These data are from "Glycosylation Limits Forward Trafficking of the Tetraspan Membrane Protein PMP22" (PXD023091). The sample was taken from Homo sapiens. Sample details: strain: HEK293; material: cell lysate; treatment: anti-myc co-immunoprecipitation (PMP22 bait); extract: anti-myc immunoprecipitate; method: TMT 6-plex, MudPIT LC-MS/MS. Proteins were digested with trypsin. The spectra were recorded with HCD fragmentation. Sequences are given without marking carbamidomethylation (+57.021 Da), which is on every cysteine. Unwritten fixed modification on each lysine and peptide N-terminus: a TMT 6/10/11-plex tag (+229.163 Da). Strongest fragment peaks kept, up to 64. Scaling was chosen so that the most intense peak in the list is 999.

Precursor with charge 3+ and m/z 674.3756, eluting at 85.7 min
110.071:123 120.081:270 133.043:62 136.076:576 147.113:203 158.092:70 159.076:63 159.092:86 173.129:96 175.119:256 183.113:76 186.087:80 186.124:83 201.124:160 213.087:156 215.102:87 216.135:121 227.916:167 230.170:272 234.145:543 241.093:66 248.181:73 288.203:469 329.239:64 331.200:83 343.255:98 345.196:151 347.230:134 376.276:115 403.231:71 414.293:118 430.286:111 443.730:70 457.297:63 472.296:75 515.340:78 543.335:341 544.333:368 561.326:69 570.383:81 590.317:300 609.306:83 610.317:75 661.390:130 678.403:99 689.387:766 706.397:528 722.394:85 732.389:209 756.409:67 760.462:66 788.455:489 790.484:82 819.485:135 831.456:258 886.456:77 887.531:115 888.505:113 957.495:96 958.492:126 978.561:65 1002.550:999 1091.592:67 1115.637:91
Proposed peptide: IAEYLSANVVSLEDLR [99%]
Chemical formula: C87[13C]4H150N21[15N]O29
Theoretical neutral mass: 2020.1044 Da
Mass error: +0.3 ppm
Explained intensity: 33%
Bonds covered: 11 of 15
Protein's organism: Homo sapiens
Neutral mass: 2020.105 Da
Order not fixed by the main ion series: S6-N8, S11-E13
Ions assigned: {"y1": 175.119, "y2": 288.203, "y3": 403.231, "y6": 732.389, "y7": 831.456, "b1": 343.255, "b2": 414.293, "b3": 543.335, "b4": 706.397, "b5": 819.485, "b8": 1091.592, "y1-NH3": 158.092, "b6-H2O": 888.505, "a3": 515.340, "a4": 678.403, "immonium Y": 136.076, "cleaved tag": 230.170}